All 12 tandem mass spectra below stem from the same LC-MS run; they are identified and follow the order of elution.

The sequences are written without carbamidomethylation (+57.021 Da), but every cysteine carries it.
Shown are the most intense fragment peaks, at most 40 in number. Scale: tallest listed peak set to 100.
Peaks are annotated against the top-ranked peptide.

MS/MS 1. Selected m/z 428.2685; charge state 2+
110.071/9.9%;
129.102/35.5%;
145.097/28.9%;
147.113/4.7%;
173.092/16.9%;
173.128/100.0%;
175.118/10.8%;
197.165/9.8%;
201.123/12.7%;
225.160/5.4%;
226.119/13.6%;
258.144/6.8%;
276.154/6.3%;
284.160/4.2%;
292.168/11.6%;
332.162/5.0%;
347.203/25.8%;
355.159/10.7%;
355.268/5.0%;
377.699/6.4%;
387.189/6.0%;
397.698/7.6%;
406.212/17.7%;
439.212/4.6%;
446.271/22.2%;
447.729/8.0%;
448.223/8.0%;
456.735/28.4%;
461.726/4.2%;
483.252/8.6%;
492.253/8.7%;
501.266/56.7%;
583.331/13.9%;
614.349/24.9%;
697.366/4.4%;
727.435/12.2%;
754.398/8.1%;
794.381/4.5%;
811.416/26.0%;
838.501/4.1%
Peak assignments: 129.102 y1-H2O; 147.113 y1; 225.160 b2-NH3; 258.144 y2-H2O; 276.154 y2; 355.159 internal PQE; 355.268 b3; 387.189 y3-NH3; 483.252 y4-H2O; 501.266 y4; 614.349 y5; 727.435 y6
Peptide candidates: {"KLLPQEK": "99%"}

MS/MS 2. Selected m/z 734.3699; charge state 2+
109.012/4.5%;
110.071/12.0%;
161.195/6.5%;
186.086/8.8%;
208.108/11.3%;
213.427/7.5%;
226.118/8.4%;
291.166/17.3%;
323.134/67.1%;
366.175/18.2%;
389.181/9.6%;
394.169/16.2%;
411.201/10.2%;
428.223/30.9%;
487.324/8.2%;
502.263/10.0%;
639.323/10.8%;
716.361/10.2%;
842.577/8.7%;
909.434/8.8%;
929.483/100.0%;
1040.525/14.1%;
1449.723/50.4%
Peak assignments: 110.071 immonium H; 186.086 internal NA; 208.108 b2-H2O; 226.118 b2; 291.166 y3; 323.134 b3-NH3; 389.181 internal PQY; 394.169 b4-NH3; 411.201 b4; 428.223 y4; 502.263 internal PQYL; 639.323 internal PQYLH; 909.434 b8-H2O; 929.483 y8; 1040.525 b9
Peptide candidates: {"QPNAQPQYLHGSK": "90%"}

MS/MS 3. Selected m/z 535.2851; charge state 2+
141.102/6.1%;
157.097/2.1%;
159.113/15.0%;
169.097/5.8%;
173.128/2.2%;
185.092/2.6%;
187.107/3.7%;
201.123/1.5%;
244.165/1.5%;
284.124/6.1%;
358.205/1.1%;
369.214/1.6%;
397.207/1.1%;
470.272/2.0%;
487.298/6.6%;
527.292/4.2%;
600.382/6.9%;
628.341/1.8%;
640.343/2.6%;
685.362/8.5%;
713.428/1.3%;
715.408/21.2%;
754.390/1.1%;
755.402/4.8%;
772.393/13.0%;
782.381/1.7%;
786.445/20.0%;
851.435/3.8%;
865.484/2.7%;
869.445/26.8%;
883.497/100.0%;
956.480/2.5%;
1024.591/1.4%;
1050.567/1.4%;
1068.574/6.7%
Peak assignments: 173.128 a2; 201.123 b2; 470.272 y4; 527.292 y5; 628.341 y6; 685.362 y7; 754.390 y8-H2O; 772.393 y8; 851.435 y9-H2O; 869.445 y9; 956.480 y10
Peptide candidates: {"LSPSGTGPTPR": "99%"}

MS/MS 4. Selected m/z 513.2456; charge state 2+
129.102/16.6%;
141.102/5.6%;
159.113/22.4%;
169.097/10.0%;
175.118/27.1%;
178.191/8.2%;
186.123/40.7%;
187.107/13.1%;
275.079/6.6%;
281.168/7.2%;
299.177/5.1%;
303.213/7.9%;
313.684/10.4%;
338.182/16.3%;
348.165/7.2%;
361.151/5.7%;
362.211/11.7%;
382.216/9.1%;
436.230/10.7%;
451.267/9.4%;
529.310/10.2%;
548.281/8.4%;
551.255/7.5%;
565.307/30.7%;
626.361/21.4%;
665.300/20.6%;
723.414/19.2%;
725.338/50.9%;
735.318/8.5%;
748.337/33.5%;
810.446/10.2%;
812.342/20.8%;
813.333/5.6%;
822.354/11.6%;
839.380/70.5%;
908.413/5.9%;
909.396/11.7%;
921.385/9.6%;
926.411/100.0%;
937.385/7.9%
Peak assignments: 159.113 a2; 169.097 b2-H2O; 175.118 y1; 187.107 b2; 275.079 internal NC; 338.182 y2; 451.267 y3; 548.281 y4-NH3; 565.307 y4; 725.338 y5; 822.354 y6-NH3; 839.380 y6; 926.411 y7
Peptide candidates: {"VSNCNLYR": "99%"}

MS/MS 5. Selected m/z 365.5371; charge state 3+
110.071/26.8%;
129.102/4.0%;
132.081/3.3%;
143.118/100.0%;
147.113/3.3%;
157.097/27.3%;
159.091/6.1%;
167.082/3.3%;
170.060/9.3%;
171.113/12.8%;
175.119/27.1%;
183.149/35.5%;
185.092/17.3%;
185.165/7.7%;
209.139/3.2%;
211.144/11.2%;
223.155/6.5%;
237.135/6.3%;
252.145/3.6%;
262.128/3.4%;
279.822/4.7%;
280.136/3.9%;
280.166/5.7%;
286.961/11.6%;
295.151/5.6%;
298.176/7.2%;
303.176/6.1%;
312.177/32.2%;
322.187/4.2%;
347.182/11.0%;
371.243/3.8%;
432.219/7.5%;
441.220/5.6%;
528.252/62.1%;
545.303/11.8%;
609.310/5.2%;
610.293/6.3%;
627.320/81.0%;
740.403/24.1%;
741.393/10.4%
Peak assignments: 110.071 immonium H; 143.118 a2; 157.097 internal SP-CO; 167.082 internal SP-H2O; 171.113 b2; 175.119 y1; 183.149 internal PI-CO; 185.092 internal SP; 211.144 internal PI; 279.822 y7+++; 280.166 internal ISP-H2O; 295.151 y2-NH3; 298.176 internal ISP; 312.177 y2; 441.220 y3; 528.252 y4; 609.310 y5-H2O; 610.293 y5-NH3; 627.320 y5; 740.403 y6
Peptide candidates: {"GISPIVSEHR": "99%"}

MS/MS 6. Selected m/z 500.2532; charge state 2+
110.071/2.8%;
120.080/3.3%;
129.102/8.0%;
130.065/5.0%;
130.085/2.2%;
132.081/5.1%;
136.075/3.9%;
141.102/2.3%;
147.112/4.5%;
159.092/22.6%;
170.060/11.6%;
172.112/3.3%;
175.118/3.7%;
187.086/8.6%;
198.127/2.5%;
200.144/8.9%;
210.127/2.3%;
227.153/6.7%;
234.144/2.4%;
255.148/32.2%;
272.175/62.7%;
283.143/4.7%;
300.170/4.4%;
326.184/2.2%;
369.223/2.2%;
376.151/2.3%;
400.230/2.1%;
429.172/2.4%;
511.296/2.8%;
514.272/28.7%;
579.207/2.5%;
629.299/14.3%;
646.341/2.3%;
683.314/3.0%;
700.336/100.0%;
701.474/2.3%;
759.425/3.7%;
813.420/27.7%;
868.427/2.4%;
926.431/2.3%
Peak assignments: 159.092 immonium W; 175.118 y1; 255.148 y2-NH3; 300.170 b2; 400.230 y3; 429.172 internal ADNQ; 514.272 y4; 629.299 y5; 683.314 y6-NH3; 700.336 y6; 813.420 y7
Peptide candidates: {"WIADNQPR": "99%"}

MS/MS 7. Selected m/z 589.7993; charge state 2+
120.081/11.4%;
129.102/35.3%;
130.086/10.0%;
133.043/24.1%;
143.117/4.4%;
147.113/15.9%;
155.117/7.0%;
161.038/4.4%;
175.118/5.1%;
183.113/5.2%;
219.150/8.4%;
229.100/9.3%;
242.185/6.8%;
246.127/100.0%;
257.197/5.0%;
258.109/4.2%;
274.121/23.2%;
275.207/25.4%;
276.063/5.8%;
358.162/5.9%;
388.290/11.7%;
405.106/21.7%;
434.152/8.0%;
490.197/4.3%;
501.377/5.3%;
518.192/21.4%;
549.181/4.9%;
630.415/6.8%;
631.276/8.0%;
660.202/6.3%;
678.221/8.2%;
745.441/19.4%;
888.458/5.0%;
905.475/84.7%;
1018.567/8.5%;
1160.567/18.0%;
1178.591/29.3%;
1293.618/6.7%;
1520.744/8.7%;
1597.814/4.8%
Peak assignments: 129.102 y1-H2O; 130.086 y1-NH3; 133.043 a1; 147.113 y1; 242.185 internal IK; 246.127 a2; 257.197 y2-H2O; 274.121 b2; 275.207 y2; 276.063 internal CD; 358.162 internal DEI; 388.290 y3; 405.106 internal CDE; 434.152 b3; 501.377 y4; 518.192 internal LCDE; 549.181 b4; 630.415 y5; 660.202 b5-H2O; 678.221 b5; 745.441 y6; 888.458 y7-NH3; 905.475 y7; 1018.567 y8; 1178.591 precursor
Peptide candidates: {"CLCDEIIKK": "99%"}

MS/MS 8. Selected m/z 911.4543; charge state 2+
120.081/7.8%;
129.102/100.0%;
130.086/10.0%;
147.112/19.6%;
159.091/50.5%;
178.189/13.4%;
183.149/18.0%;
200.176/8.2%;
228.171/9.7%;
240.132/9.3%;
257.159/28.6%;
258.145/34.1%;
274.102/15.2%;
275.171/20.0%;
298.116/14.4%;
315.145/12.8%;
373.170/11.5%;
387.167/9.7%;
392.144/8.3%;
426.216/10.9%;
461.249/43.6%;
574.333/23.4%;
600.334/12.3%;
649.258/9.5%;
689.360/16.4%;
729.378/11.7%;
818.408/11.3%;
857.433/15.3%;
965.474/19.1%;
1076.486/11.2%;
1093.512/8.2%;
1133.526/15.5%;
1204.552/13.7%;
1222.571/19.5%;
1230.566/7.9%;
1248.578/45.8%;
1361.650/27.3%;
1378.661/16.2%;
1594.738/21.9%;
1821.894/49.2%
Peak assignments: 120.081 immonium F; 129.102 y1-H2O; 130.086 y1-NH3; 147.112 y1; 159.091 immonium W; 200.176 a2; 228.171 b2; 257.159 y2-H2O; 258.145 y2-NH3; 274.102 internal SEG; 275.171 y2; 315.145 internal WQ; 373.170 internal VSEG; 392.144 internal FED; 461.249 y3; 574.333 y4; 600.334 b6; 689.360 y5; 729.378 b7; 818.408 y6; 857.433 b8; 965.474 y7; 1204.552 y9-H2O; 1222.571 y9; 1230.566 b11-H2O; 1248.578 b11; 1361.650 b12; 1378.661 y11; 1594.738 y13; 1821.894 precursor
Peptide candidates: {"KVSEGVEQFEDIWQK": "99%"}

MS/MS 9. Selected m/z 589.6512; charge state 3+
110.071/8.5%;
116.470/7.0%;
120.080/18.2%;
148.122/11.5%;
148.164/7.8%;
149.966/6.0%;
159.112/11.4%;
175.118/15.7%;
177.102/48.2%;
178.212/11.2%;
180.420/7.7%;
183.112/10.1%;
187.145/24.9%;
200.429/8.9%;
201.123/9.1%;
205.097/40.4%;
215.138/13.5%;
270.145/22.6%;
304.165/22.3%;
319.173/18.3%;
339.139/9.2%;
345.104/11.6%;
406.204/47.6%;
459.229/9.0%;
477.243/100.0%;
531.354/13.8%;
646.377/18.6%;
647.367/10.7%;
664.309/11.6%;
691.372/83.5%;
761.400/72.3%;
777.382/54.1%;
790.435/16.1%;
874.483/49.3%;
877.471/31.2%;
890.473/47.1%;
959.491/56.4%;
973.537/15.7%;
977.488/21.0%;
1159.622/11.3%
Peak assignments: 110.071 immonium H; 175.118 y1; 183.112 internal LS-H2O; 187.145 internal TL-CO; 201.123 internal LS; 215.138 internal TL; 319.173 y3; 339.139 b4; 406.204 y4; 459.229 y5-H2O; 477.243 y5; 664.309 b7; 691.372 y7; 777.382 b8; 790.435 y8; 877.471 y9; 890.473 b9; 959.491 b10-H2O; 973.537 y10-NH3; 977.488 b10; 1159.622 b12-H2O
Peptide candidates: {"GGSHPLDLLSVTLASGSR": "99%"}

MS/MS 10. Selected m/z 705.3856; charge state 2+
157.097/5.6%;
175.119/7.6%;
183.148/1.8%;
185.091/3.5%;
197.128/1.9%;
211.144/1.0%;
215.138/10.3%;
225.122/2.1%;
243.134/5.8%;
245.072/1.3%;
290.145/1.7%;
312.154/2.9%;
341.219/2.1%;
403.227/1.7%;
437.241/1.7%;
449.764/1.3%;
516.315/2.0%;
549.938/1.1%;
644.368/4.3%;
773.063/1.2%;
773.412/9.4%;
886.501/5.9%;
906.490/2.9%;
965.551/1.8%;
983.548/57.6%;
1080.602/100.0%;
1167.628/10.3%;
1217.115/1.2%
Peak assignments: 157.097 internal SP-CO; 175.119 y1; 183.148 internal PL-CO; 185.091 internal SP; 211.144 internal PL; 215.138 a2; 225.122 b2-H2O; 243.134 b2; 290.145 y2; 312.154 b3-H2O; 403.227 y3; 437.241 internal PPLE; 516.315 y4; 644.368 y5; 773.412 y6; 886.501 y7; 965.551 y8-H2O; 983.548 y8; 1080.602 y9; 1167.628 y10
Peptide candidates: {"ELSPPLEQLIDR": "99%"}

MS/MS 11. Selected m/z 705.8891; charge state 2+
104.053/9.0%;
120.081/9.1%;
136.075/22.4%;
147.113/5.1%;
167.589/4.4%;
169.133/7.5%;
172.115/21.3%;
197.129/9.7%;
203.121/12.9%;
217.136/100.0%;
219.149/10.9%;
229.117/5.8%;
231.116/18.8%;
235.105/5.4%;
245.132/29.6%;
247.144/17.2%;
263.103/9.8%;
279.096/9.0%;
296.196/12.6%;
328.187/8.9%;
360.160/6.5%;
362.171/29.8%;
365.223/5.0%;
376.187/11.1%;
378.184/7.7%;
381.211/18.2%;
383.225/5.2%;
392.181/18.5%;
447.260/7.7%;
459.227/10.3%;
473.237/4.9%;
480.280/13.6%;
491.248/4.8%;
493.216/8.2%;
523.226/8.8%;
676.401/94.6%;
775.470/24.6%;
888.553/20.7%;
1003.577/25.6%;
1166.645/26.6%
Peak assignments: 104.053 immonium M; 120.081 immonium F; 136.075 immonium Y; 147.113 y1; 169.133 internal VP-CO; 197.129 internal VP; 217.136 a2; 229.117 internal DI; 235.105 internal SF; 245.132 b2; 279.096 internal YD; 296.196 internal VPV; 328.187 internal DIV; 381.211 y3; 392.181 internal LYD; 480.280 y4; 491.248 internal YDIV; 523.226 b4; 676.401 y6; 775.470 y7; 888.553 y8; 1003.577 y9; 1166.645 y10
Peptide candidates: {"MLYDIVPVVSFK": "99%"}

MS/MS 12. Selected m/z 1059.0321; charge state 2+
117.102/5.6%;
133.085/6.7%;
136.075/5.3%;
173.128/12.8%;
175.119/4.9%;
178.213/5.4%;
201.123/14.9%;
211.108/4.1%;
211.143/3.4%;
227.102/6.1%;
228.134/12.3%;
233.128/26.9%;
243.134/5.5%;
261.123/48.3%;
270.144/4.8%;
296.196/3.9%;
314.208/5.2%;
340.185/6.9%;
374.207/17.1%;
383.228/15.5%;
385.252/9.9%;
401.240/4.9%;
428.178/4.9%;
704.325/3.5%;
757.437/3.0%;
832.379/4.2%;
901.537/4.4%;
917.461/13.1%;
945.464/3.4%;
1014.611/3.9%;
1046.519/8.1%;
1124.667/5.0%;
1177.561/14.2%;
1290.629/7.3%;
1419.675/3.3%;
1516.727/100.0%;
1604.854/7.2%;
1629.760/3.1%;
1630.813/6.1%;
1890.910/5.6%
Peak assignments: 136.075 immonium Y; 175.119 y1; 211.108 b2-NH3; 211.143 internal LP; 227.102 internal PE; 228.134 b2; 233.128 internal PY-CO; 243.134 internal EL; 261.123 internal PY; 340.185 internal LPE; 374.207 internal PYL; 385.252 y3; 757.437 y6; 917.461 y7; 945.464 y15++; 1046.519 y8; 1177.561 y9; 1290.629 y10; 1419.675 y11; 1516.727 y12
Peptide candidates: {"VQPYLPELMECMLQPLR": "99%"}

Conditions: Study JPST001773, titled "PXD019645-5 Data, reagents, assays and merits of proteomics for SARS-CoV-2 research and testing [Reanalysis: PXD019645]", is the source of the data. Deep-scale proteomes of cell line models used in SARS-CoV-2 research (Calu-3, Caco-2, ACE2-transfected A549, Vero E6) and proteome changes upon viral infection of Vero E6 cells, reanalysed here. Proteolytic enzyme: trypsin. Instrument of acquisition: Orbitrap Fusion Lumos.